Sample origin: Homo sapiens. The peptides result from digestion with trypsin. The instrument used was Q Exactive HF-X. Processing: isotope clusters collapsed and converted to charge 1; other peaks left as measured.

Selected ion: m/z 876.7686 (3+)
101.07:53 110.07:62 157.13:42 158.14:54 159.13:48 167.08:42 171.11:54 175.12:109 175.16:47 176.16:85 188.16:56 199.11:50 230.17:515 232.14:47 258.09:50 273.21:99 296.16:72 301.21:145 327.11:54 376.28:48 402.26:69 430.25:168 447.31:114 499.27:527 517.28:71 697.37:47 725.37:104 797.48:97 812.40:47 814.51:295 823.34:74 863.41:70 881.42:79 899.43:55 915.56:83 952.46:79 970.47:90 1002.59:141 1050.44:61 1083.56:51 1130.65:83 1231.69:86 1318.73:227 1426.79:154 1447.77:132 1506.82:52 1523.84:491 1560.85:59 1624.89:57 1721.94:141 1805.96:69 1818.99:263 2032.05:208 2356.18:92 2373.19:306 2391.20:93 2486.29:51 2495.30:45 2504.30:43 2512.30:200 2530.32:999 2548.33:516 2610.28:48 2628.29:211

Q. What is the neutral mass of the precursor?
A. From (m/z − 1.00728) × 3 we get 2627.284 Da.

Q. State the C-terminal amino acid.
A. Arginine, i.e. R.

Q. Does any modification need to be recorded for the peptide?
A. Yes. On the peptide: a TMT 6/10/11-plex tag on the N-terminus, phosphorylation on S3 and a TMT 6/10/11-plex tag on K18.

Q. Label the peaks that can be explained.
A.
175.12	y1 +R
232.14	y2 +G
814.51	y5 +PQK(tmt)
915.56	y6 +T
1002.59	y7 +S
1130.65	y8 +Q
1231.69	y9 +T
1318.73	y10 +S
1447.77	y11 +E
1560.85	y12 +I
1805.96	y15 +SSA
2032.05	y17 +PE
301.21	b1 +(tmt)-A
430.25	b2 +E
823.34	b5 +S(ph)PE
797.48	y5-NH3
499.27	b3-H3PO4
725.37	b5-H3PO4
812.40	b6-H3PO4
899.43	b7-H3PO4
970.47	b8-H3PO4
1050.44	b8-H2O
1083.56	b9-H3PO4
273.21	a1
402.26	a2
2628.29	precursor
101.07	Q immonium
230.17	whole tag

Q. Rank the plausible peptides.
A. (tmt)-AES(ph)PESSAIESTQSTPQK(tmt)GR (very high, 99%)

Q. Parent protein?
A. Sister chromatid cohesion protein PDS5 homolog B (PDS5B, Q9NTI5), residues 1356 to 1375.